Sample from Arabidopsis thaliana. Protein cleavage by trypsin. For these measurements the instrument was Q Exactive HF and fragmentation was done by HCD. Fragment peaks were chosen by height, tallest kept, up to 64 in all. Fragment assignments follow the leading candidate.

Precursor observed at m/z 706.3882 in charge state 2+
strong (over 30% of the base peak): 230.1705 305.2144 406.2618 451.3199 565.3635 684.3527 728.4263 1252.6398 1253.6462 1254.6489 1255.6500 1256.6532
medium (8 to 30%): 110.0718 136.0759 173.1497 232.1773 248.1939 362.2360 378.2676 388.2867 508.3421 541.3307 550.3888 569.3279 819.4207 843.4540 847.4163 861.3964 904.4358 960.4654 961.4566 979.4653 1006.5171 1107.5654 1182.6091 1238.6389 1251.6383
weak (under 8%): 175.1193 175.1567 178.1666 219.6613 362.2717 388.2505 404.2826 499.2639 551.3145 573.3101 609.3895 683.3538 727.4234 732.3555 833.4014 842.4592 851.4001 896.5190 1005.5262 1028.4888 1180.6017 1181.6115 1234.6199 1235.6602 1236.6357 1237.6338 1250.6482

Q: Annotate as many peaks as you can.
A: imm Y (136.0759), tag ion (305.2144), a1 (378.2676), b1 (406.2618), y1 (451.3199), y2 (508.3421), a2 (541.3307), b2-18 (551.3145), y3 (565.3635), b2 (569.3279), b3 (684.3527), y4 (728.4263), a4 (819.4207), y5 (843.4540), b4 (847.4163), b5 (904.4358), b6 (961.4566), y6 (1006.5171)

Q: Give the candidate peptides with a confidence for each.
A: [+304.2071]-TYDYGGK[+304.2071]
Conf.: 99%
Next best: n/a